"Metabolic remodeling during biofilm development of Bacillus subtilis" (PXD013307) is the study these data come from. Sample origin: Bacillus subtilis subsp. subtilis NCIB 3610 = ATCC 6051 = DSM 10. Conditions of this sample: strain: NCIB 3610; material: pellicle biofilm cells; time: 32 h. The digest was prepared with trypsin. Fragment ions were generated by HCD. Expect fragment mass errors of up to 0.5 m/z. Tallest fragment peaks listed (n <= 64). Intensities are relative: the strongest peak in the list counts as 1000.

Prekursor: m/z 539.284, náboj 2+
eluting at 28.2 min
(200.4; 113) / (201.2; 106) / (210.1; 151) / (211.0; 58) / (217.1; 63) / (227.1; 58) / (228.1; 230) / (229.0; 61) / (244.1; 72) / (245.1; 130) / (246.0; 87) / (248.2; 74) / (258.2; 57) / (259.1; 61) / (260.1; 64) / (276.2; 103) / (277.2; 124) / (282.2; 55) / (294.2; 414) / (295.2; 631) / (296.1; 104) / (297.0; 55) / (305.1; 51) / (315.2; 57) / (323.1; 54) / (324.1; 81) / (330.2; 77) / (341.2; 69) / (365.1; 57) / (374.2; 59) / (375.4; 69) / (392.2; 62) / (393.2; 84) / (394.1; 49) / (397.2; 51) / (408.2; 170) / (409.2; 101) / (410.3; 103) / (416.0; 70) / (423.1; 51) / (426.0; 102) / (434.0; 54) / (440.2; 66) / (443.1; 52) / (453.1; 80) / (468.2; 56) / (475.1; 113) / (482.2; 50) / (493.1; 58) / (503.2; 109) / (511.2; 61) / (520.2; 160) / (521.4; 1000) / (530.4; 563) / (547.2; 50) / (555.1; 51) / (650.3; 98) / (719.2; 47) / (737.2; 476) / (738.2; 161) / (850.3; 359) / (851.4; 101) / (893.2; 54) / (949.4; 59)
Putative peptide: QVISELC[Carbamidomethyl]TK (confidence 99%)
Elemental formula: C45H80N12O16S
Cleavages seen: 7 of 8
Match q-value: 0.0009
Residues whose order the peaks leave open: T8-K9
Peak labels: y2 = 248.2, y3 = 408.2, y4 = 521.4, y5 = 650.3, y6 = 737.2, y7 = 850.3, y7 2+ = 426.0, y8 = 949.4, y8 2+ = 475.1, b2 = 228.1, b3 = 341.2, y4-H2O = 503.2, y6-H2O = 719.2, b2-H2O = 210.1, b3-H2O = 323.1, b3-NH3 = 324.1, b4-H2O = 410.3, p-H2O 2+ = 530.4, y6 13C = 738.2, y7 13C = 851.4